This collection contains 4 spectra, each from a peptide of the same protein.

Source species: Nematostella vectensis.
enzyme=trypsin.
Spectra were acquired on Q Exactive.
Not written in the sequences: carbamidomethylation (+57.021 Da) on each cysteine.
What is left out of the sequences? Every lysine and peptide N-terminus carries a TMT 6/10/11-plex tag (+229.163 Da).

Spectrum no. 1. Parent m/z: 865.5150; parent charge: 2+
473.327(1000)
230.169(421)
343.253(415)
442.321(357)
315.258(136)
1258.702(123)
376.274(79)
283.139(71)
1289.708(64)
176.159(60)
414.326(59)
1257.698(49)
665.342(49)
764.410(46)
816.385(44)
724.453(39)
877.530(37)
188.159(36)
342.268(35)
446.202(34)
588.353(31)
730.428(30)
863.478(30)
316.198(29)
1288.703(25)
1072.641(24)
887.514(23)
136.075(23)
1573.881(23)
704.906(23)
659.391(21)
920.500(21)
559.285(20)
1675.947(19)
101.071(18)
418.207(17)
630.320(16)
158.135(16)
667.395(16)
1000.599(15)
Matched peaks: 376.27 y1 +K | 473.33 y2 +P | 588.35 y3 +D | 659.39 y4 +A | 730.43 y5 +A | 1288.70 y10 | 343.25 b1 +I | 442.32 b2 +V | 724.45 b5 +PGQ | 887.51 b6 +Y | 1000.60 b7 +L | 1257.70 b10 +AAD | 315.26 a1 | 414.33 a2 | 283.14 int PGQ | 446.20 int PGQY | 559.29 int PGQYL | 630.32 int PGQYLA | 101.07 Q immonium | 136.08 Y immonium | 230.17 intact tag
Top candidate: IVPGQYLAADPK, probability 99%

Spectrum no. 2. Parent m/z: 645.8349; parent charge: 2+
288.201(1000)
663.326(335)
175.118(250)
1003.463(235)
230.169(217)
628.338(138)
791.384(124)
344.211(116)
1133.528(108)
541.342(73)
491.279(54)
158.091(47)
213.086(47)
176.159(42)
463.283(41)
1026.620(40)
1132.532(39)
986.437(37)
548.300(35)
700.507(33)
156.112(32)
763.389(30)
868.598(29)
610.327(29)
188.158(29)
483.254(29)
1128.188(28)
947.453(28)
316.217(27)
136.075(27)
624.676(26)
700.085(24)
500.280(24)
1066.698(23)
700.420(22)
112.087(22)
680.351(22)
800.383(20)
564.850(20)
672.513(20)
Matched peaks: 175.12 y1 +R | 288.20 y2 +I | 500.28 y4 +PD | 628.34 y5 +Q | 800.38 y7 +GD | 947.45 y8 +F | 344.21 b1 +N | 491.28 b2 +F | 548.30 b3 +G | 663.33 b4 +D | 791.38 b5 +Q | 1003.46 b7 +PD | 158.09 y1-NH3 | 483.25 y4-NH3 | 610.33 y5-H2O | 986.44 b7-NH3 | 316.22 a1 | 463.28 a2 | 763.39 a5 | 213.09 int PD | 112.09 R-NH3 immonium | 230.17 intact tag
Top candidate: NFGDQPDIR, probability 99%

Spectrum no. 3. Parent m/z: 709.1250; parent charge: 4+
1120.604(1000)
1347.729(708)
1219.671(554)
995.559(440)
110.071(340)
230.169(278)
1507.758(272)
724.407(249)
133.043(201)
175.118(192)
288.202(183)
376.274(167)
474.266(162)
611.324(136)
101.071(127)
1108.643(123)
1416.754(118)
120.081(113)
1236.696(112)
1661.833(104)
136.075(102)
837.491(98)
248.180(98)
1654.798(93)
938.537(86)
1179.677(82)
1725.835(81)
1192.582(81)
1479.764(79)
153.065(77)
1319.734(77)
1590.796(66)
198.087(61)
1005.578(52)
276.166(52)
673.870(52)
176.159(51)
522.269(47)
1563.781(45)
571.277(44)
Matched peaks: 175.12 y1 +R | 288.20 y2 +L | 474.27 y4 +GE | 611.32 y5 +H | 724.41 y6 +L | 837.49 y7 +I | 938.54 y8 +T | 995.56 y9 +G | 1108.64 y10 +L | 1179.68 y11 +A | 1005.58 b5 | 1120.60 b6 +D | 1219.67 b7 +V | 1347.73 b8 +Q | 1507.76 b9 +C | 1654.80 b10 +M(ox) | 1725.84 b11 +A | 1590.80 b10-CH4SO | 1661.83 b11-CH4SO | 1319.73 a8 | 1479.76 a9 | 101.07 Q immonium | 110.07 H immonium | 133.04 C(cam) immonium | 230.17 intact tag
Top candidate: KEMSADVQCM(ox)ALGTILHGELR, probability 99%

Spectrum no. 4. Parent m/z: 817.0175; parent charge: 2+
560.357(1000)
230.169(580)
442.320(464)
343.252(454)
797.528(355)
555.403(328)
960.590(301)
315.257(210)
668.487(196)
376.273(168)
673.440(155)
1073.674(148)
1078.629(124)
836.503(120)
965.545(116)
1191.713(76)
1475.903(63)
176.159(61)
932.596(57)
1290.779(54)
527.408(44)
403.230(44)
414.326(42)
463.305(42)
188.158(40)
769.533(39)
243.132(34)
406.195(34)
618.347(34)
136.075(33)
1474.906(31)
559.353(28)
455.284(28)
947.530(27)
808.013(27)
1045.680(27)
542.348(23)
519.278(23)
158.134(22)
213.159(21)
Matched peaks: 376.27 y1 +K | 463.31 y2 +S | 560.36 y3 +P | 673.44 y4 +I | 836.50 y5 +Y | 965.55 y6 +E | 1078.63 y7 +L | 1191.71 y8 +I | 1290.78 y9 +V | 343.25 b1 +I | 442.32 b2 +V | 555.40 b3 +I | 668.49 b4 +L | 797.53 b5 +E | 960.59 b6 +Y | 1073.67 b7 +I | 542.35 y3-H2O | 947.53 y6-H2O | 315.26 a1 | 414.33 a2 | 527.41 a3 | 769.53 a5 | 932.60 a6 | 1045.68 a7 | 808.01 p-H2O^2 | 213.16 int VI | 243.13 int LE | 406.20 int LEY | 455.28 int VILE | 519.28 int ILEY | 136.08 Y immonium | 230.17 intact tag
Top candidate: IVILEYIPSK, probability 99%

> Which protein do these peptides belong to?
Splicing factor 3B subunit 3 (NEMVEDRAFT_v1g238290, A7RHF3).

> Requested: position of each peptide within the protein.
IVILEYIPSK (87-96), IVPGQYLAADPK (115-126), NFGDQPDIR (260-268), KEMSADVQCMALGTILHGELR (581-601).

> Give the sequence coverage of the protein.
They account for 52 of the protein's 1171 residues (4%).